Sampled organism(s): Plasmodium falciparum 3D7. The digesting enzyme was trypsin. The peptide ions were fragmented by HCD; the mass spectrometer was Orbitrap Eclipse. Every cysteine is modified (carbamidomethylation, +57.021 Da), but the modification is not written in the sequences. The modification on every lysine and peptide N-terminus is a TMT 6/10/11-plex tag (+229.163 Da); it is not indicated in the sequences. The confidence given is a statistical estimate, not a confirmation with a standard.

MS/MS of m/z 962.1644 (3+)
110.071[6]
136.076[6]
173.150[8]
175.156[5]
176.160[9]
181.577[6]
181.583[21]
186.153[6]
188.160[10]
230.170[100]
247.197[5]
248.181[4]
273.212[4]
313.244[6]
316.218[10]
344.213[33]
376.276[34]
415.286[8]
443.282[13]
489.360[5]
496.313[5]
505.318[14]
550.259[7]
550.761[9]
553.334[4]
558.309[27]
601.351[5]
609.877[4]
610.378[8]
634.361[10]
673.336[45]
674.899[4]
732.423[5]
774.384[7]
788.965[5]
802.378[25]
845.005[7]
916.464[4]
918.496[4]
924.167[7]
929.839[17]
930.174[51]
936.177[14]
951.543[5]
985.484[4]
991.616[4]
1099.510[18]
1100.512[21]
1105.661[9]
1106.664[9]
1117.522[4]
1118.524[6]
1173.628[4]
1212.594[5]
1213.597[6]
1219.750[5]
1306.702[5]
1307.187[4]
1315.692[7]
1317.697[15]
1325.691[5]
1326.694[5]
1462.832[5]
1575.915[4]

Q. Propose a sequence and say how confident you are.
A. NVDDEIS[Phospho]DILNEINKEEK - near certain, 99%

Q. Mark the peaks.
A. 230.170 cleaved tag; 316.218 a1; 344.213 b1; 376.276 y1; 415.286 a2; 443.282 b2; 496.313 y4++; 505.318 y2; 553.334 y5++; 558.309 b3; 601.351 int NKE; 609.877 y6++; 634.361 y3; 673.336 b4; 774.384 a5; 802.378 b5; 991.616 y4; 1099.510 b8-H3PO4; 1100.512 b8-H3PO4 isotope; 1105.661 y5; 1106.664 y5 isotope; 1212.594 b9-H3PO4; 1213.597 b9-H3PO4 isotope; 1325.691 b10-H3PO4; 1326.694 b10-H3PO4 isotope

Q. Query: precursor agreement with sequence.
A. Calculated m/z: 962.1647; error: -0.3 ppm.

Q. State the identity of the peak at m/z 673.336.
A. The identity of the m/z 673.336 peak is b4: the first 4 residues (NVDD), charge 1+.